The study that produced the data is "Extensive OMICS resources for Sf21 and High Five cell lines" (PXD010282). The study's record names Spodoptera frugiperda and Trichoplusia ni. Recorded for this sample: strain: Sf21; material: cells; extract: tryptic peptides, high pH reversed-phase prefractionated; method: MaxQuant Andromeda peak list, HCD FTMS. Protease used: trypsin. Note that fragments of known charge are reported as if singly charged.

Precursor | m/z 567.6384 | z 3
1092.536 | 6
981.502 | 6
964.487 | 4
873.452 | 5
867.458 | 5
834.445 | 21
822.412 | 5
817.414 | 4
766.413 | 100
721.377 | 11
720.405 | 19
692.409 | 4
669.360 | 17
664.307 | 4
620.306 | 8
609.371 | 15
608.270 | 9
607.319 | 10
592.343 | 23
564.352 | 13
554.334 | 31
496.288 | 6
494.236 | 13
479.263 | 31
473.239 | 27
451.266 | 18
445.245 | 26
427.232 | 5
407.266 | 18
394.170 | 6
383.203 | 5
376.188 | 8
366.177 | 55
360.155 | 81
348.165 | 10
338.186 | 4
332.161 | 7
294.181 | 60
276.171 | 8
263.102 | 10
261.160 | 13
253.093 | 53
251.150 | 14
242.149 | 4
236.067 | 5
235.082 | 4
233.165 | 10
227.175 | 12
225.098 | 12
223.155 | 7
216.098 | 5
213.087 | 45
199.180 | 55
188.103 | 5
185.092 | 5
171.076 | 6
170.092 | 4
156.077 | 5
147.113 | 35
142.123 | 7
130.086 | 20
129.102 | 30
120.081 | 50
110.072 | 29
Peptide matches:
1) LLDHLQNTPDFLFK, probability 99%
Chemical formula: C80H121N19O22
Calculated mass: 1699.8934 Da
Share of listed intensity explained: 86%
Backbone bonds with an ion: 11 of 13
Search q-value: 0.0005
Measured neutral mass: 1699.893 Da
Peak identities: {"y6+": 766.413, "internal PDF": 360.155, "y2+": 294.181, "a2+": 199.180, "internal LDH": 366.177, "internal DH": 253.093, "imm F": 120.081, "internal PD": 213.087, "y1+": 147.113, "y4+": 554.334, "b4+": 479.263, "y1-H2O+": 129.102, "imm H": 110.072, "internal PDFL": 473.239, "b5+": 592.343, "b7+": 834.445, "y1-NH3+": 130.086, "b6+": 720.405, "a4+": 451.266, "y3+": 407.266, "y5+": 669.360, "internal HL": 251.150, "internal DHLQ": 494.236, "internal FL": 261.160, "a5+": 564.352, "internal DH-CO": 225.098, "b2+": 227.175, "internal DF": 263.102, "internal FL-CO": 233.165, "y2-H2O+": 276.171, "internal PDFLF": 620.306, "internal DFL": 376.188, "internal HL-CO": 223.155, "y9-NH3+": 1092.536, "y8+": 981.502, "internal NT": 216.098, "internal NT-CO": 188.103, "internal PD-CO": 185.092, "y7+": 867.458, "b7-NH3+": 817.414, "internal LQ": 242.149, "a6+": 692.409}